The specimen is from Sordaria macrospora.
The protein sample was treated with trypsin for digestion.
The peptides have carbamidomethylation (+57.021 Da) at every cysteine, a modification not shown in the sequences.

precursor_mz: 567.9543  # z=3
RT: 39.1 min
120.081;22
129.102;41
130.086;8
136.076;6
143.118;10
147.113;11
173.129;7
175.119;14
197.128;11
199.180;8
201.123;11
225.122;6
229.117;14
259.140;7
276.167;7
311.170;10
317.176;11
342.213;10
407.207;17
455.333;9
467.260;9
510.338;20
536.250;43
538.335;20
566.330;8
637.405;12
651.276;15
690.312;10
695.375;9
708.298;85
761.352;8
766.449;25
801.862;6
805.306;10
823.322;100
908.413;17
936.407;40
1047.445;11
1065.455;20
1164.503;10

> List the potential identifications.
VKNPVVELDGDEMTR (confidence 99%)

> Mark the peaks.
y(7) = 823.322, y(6) = 708.298, y(4) = 536.250, y(8) = 936.407, b(7) = 766.449, b(5) = 538.335, y(9) = 1065.455, a(5) = 510.338, y(3) = 407.207, y(5) = 651.276, y(1) = 175.119, internal VE = 229.117, b(6) = 637.405, y(9)-18 = 1047.445, internal PV = 197.128, internal VE-28 = 201.123, internal NPV = 311.170, b(3) = 342.213, y(2) = 276.167, y(2)-17 = 259.140

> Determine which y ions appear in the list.
y1, y2, y3, y4, y5, y6, y7, y8 and y9.